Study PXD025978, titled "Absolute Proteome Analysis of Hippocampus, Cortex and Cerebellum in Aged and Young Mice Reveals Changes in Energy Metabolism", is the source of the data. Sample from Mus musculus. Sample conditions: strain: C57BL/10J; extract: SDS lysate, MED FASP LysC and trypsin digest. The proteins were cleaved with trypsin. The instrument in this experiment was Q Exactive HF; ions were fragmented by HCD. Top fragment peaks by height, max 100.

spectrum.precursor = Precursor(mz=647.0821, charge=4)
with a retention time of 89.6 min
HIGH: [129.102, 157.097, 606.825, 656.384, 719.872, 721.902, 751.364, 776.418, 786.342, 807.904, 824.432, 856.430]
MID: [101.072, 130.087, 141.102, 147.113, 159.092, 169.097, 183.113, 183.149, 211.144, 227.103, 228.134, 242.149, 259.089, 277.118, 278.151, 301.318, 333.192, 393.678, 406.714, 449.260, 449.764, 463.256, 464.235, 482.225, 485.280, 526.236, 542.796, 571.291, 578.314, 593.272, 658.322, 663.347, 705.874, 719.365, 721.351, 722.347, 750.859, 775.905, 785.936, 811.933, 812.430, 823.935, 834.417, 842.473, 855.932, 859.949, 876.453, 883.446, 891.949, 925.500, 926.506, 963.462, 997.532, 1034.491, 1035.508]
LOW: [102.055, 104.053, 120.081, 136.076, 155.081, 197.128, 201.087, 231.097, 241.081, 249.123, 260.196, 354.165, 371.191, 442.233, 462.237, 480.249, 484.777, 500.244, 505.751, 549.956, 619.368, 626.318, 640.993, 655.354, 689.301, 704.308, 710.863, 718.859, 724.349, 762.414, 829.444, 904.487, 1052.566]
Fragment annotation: 147.113: y1 +K, 333.192: y2 +W, 464.235: y3 +M, 593.272: y4 +E, 834.417: y6 +LQ, 963.462: y7 +E, 1034.491: y8 +A, 751.364: y13^2, 542.796: b10^2, 578.314: b11^2 +A, 606.825: b12^2 +G, 655.354: b13^2 +P, 719.872: b14^2 +E, 480.249: b14^3, 776.418: b15^2 +L, 811.933: b16^2 +A, 876.453: b17^2 +E, 129.102: y1-H2O, 130.087: y1-NH3, 704.308: y5-NH3, 824.432: b7-NH3, 710.863: b14-H2O^2, 102.055: a1, 371.191: int(ELQ), 101.072: imm(Q), 104.053: imm(M), 159.092: imm(W)
Likeliest peptide: ERQRTLGTAAAGPELAELQEMWK
Certainty: 0.99
Modifications: none
Elemental formula: C111H181N33O36S
Precursor error: -2.9 ppm
Explained intensity: 40%
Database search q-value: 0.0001
From protein: Spectrin beta chain (Sptbn2, Q68FG2)
Residues: 1549-1571
Taxon: Mus musculus